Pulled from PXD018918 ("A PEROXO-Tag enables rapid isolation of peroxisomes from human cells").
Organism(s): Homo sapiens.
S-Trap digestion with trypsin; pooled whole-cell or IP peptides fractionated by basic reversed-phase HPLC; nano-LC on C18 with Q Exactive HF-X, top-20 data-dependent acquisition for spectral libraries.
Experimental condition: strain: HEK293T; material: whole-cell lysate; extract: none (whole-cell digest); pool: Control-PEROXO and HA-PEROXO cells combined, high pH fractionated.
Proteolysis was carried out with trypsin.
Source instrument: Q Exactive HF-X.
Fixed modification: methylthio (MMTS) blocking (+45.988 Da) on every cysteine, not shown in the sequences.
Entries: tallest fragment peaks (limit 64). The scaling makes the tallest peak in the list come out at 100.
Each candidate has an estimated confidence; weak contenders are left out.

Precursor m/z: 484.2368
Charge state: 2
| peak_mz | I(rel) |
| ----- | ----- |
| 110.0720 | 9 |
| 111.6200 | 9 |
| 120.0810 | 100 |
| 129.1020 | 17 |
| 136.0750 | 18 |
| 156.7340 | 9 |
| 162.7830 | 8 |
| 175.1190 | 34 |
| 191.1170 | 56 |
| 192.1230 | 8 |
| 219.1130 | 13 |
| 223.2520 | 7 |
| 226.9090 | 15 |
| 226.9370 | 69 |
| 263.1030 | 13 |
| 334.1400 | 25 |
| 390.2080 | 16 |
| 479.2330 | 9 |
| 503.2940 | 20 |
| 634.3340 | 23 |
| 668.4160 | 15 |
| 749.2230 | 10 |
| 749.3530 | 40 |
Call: AFDMISQR, 0.99
Modified residues: none
Formula: C41H66N12O13S
Explained intensity: 55%
Backbone bonds with an ion: 5 of 7
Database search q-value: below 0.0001
From protein: PDZ domain-containing protein GIPC1 (GIPC1, O14908)
Location: 217-224
Marked peaks: [(120.08, "imm. F"), (175.12, "y1"), (191.12, "a2"), (219.11, "b2"), (263.10, "internal FD"), (334.14, "b3"), (390.21, "y3"), (503.29, "y4"), (634.33, "y5")]